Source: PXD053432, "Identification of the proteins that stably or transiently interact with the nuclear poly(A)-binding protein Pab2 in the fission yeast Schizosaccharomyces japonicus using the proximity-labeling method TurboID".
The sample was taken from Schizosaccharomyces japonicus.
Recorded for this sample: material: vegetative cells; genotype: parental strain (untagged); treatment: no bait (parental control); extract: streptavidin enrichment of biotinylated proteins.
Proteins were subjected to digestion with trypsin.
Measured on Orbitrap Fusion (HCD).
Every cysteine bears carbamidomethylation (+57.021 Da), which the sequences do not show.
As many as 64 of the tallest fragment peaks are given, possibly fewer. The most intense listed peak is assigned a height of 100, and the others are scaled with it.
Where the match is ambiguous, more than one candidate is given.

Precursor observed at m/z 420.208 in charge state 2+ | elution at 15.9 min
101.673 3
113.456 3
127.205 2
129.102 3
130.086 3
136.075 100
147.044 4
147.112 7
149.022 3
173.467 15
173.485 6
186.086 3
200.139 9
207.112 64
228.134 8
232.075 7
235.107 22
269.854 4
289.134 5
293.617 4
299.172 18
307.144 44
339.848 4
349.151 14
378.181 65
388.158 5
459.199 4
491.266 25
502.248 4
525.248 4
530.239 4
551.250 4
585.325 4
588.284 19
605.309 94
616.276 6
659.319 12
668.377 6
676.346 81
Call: YANIACK
Reliability: 99%
PTMs: only the fixed ones | Chemical formula: C36H58N10O11S | Share of listed intensity explained: 88% | Cleavages seen: 6 of 6 | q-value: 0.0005 | Protein: 40S ribosomal protein S18 (rps18b, B6K1D5) | Location: 40-46 | Order taken from the database: none
Ions assigned: 136.075 = Imm-Y, 605.309 = y5, 676.346 = y6, 378.181 = y3, 207.112 = a2, 307.144 = y2, 491.266 = y4, 235.107 = b2, 588.284 = y5-NH3, 299.172 = internal ANI, 349.151 = b3, 659.319 = y6-NH3, 200.139 = internal NI-CO, 228.134 = internal NI, 147.112 = y1, 232.075 = internal AC, 289.134 = y2-H2O, 459.199 = internal NIAC, 186.086 = internal AN, 130.086 = y1-NH3, 129.102 = y1-H2O